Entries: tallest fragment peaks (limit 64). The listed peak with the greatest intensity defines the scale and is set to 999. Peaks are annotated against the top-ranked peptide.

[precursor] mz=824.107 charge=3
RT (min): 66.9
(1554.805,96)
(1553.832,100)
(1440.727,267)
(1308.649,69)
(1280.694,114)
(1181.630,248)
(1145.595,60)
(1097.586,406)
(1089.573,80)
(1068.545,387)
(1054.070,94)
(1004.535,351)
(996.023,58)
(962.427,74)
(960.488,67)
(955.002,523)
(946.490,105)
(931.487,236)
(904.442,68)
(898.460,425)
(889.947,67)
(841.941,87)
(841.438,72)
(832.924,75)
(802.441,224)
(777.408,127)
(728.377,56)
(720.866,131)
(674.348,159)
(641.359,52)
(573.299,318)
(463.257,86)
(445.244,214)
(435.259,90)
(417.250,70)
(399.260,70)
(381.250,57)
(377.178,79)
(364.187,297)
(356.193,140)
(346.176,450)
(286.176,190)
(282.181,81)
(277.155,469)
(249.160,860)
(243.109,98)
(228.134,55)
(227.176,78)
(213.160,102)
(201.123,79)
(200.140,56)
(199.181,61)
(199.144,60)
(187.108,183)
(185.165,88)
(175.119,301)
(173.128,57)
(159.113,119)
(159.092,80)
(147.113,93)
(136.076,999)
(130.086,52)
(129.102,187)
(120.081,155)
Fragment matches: y1 = 175.119, y3 = 377.178, y5 = 573.299, y6 = 674.348, y7 = 802.441, y8 = 931.487, y9 = 1068.545, y10 = 1181.630, y11 = 1280.694, y12 = 1440.727, y12 2+ = 720.866, y13 2+ = 777.408, y14 2+ = 841.438, y15 2+ = 898.460, y16 2+ = 955.002, y17 2+ = 1004.535, y18 2+ = 1054.070, y19 2+ = 1097.586, b2 = 277.155, b3 = 364.187, b4 = 463.257, y14-NH3 2+ = 832.924, y15-NH3 2+ = 889.947, y16-NH3 2+ = 946.490, y17-NH3 2+ = 996.023, b3-H2O = 346.176, b4-H2O = 445.244, a2 = 249.160, a4 = 435.259, int. SV-CO = 159.113, int. LS-CO = 173.128, int. VL-CO = 185.165, int. SV = 187.108, int. VV = 199.144, int. LN-CO = 200.140, int. LS = 201.123, int. VL = 213.160, int. LN = 228.134, int. NQ = 243.109, int. SVV = 286.176, int. LNQ = 356.193, int. LSVV = 399.260, imm. Y = 136.076, y14 2+ M+1 = 841.941
Putative IDs: {"YLSVVLNQLC(+57.02)VLHEKTPVSDR": 0.99}
Mods: carbamidomethylation on C10
Elemental formula: C109H180N30O33S
Share of listed intensity explained: 85%
Order not shown by the fragments: Y1-L2, P17-V18, S19-D20

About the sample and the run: The sample analysed here came from Homo sapiens. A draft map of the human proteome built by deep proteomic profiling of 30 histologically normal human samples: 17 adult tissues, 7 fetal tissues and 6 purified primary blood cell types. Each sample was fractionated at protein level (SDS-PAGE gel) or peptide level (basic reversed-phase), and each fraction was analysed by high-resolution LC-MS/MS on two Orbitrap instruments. Sample conditions: clinical group: histologically normal; time: fetal; material: gut; extract: basic reversed-phase peptide fractionation; method: basic reversed-phase fractionation, LTQ Orbitrap Elite; fraction: 03. Fragment ions were generated by HCD.